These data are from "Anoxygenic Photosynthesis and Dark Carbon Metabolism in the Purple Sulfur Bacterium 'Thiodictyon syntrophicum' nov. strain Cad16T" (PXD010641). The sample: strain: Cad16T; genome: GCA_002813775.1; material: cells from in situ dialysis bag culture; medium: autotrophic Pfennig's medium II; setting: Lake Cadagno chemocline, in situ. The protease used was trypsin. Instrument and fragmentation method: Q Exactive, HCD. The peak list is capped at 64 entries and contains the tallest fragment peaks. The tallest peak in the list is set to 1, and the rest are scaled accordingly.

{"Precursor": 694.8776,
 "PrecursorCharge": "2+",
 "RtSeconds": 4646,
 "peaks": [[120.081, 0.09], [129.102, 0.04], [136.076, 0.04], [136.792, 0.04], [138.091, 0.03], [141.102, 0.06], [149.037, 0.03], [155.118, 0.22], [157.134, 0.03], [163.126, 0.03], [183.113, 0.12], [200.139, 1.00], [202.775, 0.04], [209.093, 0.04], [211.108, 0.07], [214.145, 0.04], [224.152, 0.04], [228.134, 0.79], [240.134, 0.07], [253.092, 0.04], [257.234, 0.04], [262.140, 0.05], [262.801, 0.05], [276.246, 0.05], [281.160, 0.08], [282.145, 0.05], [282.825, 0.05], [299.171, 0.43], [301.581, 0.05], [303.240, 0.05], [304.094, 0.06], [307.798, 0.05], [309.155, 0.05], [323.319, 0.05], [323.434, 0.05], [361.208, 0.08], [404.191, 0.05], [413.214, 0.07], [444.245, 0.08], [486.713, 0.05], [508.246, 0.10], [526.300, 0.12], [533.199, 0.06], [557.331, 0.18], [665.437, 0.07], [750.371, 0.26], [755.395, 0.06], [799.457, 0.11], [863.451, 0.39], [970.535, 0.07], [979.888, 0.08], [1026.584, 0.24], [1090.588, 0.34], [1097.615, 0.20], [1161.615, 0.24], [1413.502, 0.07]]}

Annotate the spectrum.
  129.10 y1-H2O
  200.14 a2
  211.11 b2-NH3
  228.13 b2
  262.14 y2
  281.16 b3-H2O
  282.15 b3-NH3
  299.17 b3
  361.21 y3
  413.21 b4
  444.25 y4-CH4SO
  508.25 y4
  526.30 b5
  557.33 y5-CH4SO
  750.37 y6
  799.46 y7-CH4SO
  863.45 y7
  1026.58 y9-CH4SO
  1090.59 y9
  1097.62 y10-CH4SO
  1161.62 y10

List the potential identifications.
NLANLIEIM[Oxidation]VDK - 0.99

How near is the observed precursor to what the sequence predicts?
Against the calculated m/z of 694.8763, the error is +1.8 ppm.

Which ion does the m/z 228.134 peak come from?
Peak at m/z 228.134, assigned b2: the first 2 residues (NL), charge 1+.

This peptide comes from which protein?
NAD(P) transhydrogenase subunit alpha part 1 (THSYN_28145, A0A2K8UFU4), residues 329 to 340.